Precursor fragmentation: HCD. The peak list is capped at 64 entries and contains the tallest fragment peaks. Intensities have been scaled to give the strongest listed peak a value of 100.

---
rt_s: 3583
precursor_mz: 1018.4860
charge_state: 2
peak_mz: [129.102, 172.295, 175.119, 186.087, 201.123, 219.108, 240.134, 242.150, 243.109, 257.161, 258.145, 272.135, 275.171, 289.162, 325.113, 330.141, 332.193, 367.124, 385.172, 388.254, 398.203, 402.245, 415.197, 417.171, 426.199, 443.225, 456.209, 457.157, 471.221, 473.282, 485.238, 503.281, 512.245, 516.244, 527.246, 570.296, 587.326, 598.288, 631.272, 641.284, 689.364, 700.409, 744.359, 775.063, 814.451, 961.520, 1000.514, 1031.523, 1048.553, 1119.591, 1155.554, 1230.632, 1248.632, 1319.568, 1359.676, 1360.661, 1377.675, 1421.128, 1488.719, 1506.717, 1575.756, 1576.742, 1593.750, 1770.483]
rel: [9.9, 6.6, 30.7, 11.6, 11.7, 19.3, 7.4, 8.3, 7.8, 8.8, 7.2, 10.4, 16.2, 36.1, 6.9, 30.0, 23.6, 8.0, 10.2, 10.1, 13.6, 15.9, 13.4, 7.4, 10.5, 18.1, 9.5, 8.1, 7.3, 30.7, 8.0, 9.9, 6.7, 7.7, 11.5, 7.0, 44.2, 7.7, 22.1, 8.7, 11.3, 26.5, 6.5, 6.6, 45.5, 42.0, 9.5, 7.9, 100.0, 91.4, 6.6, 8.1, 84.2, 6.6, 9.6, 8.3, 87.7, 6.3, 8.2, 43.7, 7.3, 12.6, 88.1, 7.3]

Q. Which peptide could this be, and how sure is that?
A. LSGGQSEEEASFNLNAINR [99%]

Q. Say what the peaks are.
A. y1 175.119 | internal GQ 186.087 | b2 201.123 | b3-H2O 240.134 | internal GGQ 243.109 | b3 258.145 | y2-NH3 272.135 | y2 289.162 | internal SGGQ 330.141 | y3 402.245 | b5-NH3 426.199 | b5 443.225 | y4 473.282 | b6-H2O 512.245 | y5-NH3 570.296 | y5 587.326 | b7-H2O 641.284 | y6 700.409 | y7 814.451 | y8 961.520 | y9-NH3 1031.523 | y9 1048.553 | y10 1119.591 | y11-H2O 1230.632 | y11 1248.632 | y12-H2O 1359.676 | y12 1377.675 | y13-H2O 1488.719 | y13 1506.717 | y14 1593.750